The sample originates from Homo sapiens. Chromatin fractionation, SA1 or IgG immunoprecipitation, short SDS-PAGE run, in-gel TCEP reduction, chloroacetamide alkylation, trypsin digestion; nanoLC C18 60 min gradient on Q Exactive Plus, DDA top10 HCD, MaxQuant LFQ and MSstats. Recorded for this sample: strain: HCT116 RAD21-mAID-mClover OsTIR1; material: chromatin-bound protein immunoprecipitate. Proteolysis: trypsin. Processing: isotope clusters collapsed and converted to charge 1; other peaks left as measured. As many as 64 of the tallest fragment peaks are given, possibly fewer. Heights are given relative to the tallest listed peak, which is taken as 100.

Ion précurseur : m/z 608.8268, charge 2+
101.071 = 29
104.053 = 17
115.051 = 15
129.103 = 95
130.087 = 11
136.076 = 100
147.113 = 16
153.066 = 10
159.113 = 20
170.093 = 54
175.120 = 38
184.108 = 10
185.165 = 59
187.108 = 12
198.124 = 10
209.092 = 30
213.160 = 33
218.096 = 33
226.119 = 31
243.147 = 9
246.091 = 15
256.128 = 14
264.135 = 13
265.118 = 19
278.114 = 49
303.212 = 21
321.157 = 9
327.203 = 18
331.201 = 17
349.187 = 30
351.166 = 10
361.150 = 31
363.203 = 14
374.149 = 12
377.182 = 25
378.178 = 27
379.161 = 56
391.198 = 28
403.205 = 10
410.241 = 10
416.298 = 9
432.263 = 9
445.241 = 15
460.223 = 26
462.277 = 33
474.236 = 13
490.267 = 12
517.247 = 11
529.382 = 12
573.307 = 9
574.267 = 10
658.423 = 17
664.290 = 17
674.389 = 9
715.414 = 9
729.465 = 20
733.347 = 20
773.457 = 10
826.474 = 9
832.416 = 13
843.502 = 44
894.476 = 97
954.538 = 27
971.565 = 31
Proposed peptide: NMQNAEIIRK
Assignment confidence: 0.99
Chemical formula: C50H89N17O16S
Monoisotopic mass: 1215.6394 Da
Matched intensity: 27%
Cleavages seen: 8 of 9
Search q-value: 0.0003
Protein: Cohesin subunit SA-1 (STAG1, Q8WVM7)
Residues: 141-150
Measured neutral mass: 1215.639 Da
Residues whose order the peaks leave open: N1-M2
Matched peaks:
| m/z | ion |
|---|---|
| 129.10 | y1-18 |
| 843.50 | y7 |
| 218.10 | a2 |
| 971.57 | y8 |
| 101.07 | immonium Q |
| 954.54 | y8-17 |
| 303.21 | y2 |
| 729.47 | y6 |
| 658.42 | y5 |
| 104.05 | immonium M |
| 147.11 | y1 |
| 246.09 | b2 |
| 529.38 | y4 |
| 374.15 | b3 |
| 130.09 | y1-17 |
| 416.30 | y3 |
| 826.47 | y7-17 |